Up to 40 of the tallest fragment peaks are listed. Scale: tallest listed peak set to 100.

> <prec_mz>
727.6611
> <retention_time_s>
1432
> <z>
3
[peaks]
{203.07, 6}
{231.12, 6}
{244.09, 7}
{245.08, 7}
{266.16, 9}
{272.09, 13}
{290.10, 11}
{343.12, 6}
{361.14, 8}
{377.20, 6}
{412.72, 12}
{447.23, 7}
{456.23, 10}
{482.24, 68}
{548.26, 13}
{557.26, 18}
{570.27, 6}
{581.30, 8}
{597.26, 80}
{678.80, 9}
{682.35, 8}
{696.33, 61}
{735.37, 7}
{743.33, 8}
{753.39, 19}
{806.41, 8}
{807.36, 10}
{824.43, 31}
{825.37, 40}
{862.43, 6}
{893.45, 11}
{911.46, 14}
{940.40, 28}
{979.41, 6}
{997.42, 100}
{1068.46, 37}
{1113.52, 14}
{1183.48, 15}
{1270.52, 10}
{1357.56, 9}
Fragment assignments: y4 = 482.24, y5 = 597.26, y6 = 696.33, y7 = 825.37, y8 = 940.40, y9 = 997.42, y10 = 1068.46, y11 = 1183.48, y12 = 1270.52, y13 = 1357.56, b2 = 266.16, b5 = 581.30, b6 = 682.35, b7 = 753.39, b7^2 = 377.20, b8 = 824.43, b8^2 = 412.72, b9 = 911.46, b9^2 = 456.23, b11 = 1113.52, b11^2 = 557.26, b14^2 = 678.80, b15^2 = 743.33, y7-18 = 807.36, y9-18 = 979.41, b7-18 = 735.37, b8-18 = 806.41, b9-18 = 893.45, b9-18^2 = 447.23, b11-18^2 = 548.26, int SD = 203.07, int DAG = 244.09, int DE = 245.08, int SSD-18 = 272.09, int SSD = 290.10, int ASSD = 361.14
Proposed sequence: KHTVDTAASSDAGDEVDGSYR (confidence 0.98)
Mass error: -0.1 ppm
Matched intensity: 97%
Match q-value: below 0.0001
Neutral mass: 2179.961 Da
Order not fixed by the main ion series: K1-H2, T3-D5, G18-R21

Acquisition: The sample was obtained from Thermochaetoides thermophila. Conditions of this sample: material: purified mitochondrial complex I. The peptides result from digestion with trypsin. Spectra were recorded on Orbitrap Fusion Lumos using HCD fragmentation.